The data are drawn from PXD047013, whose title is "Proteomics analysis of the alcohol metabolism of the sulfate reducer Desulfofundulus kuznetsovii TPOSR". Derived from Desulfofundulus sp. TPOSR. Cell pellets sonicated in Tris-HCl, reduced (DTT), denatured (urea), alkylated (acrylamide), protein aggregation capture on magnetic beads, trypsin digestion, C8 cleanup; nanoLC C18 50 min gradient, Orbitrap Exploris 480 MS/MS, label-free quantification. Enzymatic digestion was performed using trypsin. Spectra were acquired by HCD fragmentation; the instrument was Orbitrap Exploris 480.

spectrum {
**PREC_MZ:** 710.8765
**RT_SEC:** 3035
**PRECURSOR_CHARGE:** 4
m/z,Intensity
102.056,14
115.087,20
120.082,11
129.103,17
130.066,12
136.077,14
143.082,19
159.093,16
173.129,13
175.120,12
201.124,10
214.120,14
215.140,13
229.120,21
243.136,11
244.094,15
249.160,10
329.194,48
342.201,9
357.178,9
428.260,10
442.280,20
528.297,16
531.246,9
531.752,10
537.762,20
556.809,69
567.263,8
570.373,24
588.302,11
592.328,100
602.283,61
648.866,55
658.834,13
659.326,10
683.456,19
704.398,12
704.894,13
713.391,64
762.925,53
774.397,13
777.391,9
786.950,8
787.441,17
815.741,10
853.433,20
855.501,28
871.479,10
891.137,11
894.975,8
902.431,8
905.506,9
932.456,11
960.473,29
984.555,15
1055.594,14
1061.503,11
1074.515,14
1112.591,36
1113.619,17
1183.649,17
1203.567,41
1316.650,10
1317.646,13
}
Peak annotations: 175.120 -> y1+ +R; 329.194 -> y3+ +PG; 442.280 -> y4+ +L; 570.373 -> y5+ +K; 683.456 -> y6+ +I; 855.501 -> y8+ +GD; 428.260 -> y8++; 984.555 -> y9+ +E; 1055.594 -> y10+ +A; 528.297 -> y10++; 1112.591 -> y11+ +G; 556.809 -> y11++; 1183.649 -> y12+ +A; 592.328 -> y12++; 648.866 -> y13++ +I; 713.391 -> y14++ +E; 762.925 -> y15++ +V; 143.082 -> b2+ +AA; 214.120 -> b3+ +A; 774.397 -> b8+; 960.473 -> b9+ +W; 1074.515 -> b10+ +N; 537.762 -> b10++; 1203.567 -> b11+ +E; 602.283 -> b11++; 1316.650 -> b12+ +L; 658.834 -> b12++; 115.087 -> a2+; 201.124 -> internal-VE-CO; 215.140 -> internal-EL-CO; 229.120 -> internal-VE; 243.136 -> internal-EL; 244.094 -> internal-NE; 342.201 -> internal-ELV; 357.178 -> internal-NEL; 102.056 -> imm. E; 120.082 -> imm. F; 159.093 -> imm. W; 1317.646 -> b12+ iso1
Ranking:
1) AAAAFRDAWNELVEIAGAEGDIKLPGR (0.99)
Modified residues: none
Precursor error: +5.3 ppm
Intensity explained: 78%
Observed mass: 2839.477 Da
Residues whose order the peaks leave open: A4-A8, G20-D21, P25-G26